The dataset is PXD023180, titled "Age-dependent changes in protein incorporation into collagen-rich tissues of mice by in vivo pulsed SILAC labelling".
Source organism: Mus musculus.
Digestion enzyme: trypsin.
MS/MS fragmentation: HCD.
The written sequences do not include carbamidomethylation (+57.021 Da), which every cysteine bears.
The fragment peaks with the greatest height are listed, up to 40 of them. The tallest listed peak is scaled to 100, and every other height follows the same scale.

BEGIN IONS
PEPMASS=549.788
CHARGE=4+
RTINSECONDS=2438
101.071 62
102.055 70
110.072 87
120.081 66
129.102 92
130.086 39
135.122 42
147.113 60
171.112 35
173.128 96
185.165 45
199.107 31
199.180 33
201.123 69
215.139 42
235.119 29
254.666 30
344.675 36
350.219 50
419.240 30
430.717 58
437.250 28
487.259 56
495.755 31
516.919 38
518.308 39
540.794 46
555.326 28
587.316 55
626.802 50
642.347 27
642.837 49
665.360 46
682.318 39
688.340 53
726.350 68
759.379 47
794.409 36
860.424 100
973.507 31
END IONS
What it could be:
  LVHSVEETQSLLTAHEQFK (99%)
Calculated mass: 2195.1222 Da | Matched intensity: 75% | Bonds covered: 10 of 18 | Protein: Alpha-actinin-3 (Actn3, O88990) | Residues: 550-568 | Measured neutral mass: 2195.123 Da | Termini: one end was not made by the enzyme
Marked peaks: 860.424 [y7] | 173.128 [internal-SL-CO] | 129.102 [y1-H2O] | 110.072 [H immonium] | 102.055 [E immonium] | 201.123 [internal-SL] | 120.081 [F immonium] | 101.071 [Q immonium] | 147.113 [y1] | 430.717 [y7 2+] | 487.259 [y8 2+] | 587.316 [y10 2+] | 688.340 [y5] | 350.219 [b3] | 642.837 [y11-NH3 2+] | 759.379 [y6] | 665.360 [b6] | 185.165 [a2] | 215.139 [internal-LT] | 130.086 [y1-NH3] | 518.308 [b5-H2O] | 794.409 [b7] | 344.675 [y5 2+] | 973.507 [y8] | 419.240 [b4-H2O] | 437.250 [b4] | 642.347 [y11-H2O 2+]